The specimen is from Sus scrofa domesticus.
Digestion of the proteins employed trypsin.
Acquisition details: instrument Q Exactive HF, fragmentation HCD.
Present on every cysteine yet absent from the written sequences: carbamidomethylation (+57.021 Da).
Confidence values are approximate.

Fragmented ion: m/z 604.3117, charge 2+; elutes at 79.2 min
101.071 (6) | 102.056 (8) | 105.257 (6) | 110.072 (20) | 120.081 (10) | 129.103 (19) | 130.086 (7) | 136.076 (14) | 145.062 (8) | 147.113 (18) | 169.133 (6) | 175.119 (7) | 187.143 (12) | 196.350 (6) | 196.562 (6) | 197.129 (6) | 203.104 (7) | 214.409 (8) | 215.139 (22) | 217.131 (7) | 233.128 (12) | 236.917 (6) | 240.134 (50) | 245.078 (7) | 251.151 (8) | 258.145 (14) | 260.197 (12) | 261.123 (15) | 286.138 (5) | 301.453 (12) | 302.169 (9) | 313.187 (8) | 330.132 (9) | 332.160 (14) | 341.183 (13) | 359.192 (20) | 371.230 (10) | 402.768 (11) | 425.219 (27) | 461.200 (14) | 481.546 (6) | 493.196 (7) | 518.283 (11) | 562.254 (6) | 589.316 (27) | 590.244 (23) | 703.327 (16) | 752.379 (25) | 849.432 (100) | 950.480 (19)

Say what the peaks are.
147.113 y1, 260.197 y2, 518.283 y4, 589.316 y5, 752.379 y6, 849.432 y7, 425.219 y7++, 950.480 y8, 145.062 b2, 258.145 b3, 359.192 b4, 129.103 y1-H2O, 130.086 y1-NH3, 371.230 y3-H2O, 240.134 b3-H2O, 341.183 b4-H2O, 187.143 internal LT-CO, 197.129 internal LT-H2O, 215.139 internal LT, 233.128 internal PY-CO, 261.123 internal PY, 302.169 internal SLT, 330.132 internal AEE, 332.160 internal PYA, 461.200 internal PYAE, 493.196 internal YAEE, 590.244 internal PYAEE, 703.327 internal PYAEEL, 102.056 imm(E), 136.076 imm(Y)

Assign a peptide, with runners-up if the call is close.
GSLTPYAEELK (confidence 0.99)

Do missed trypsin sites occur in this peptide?
Missed cleavages: none.

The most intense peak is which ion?
At m/z 849.432 the ion is y7, which denotes the last 7 residues (PYAEELK), charge 1+.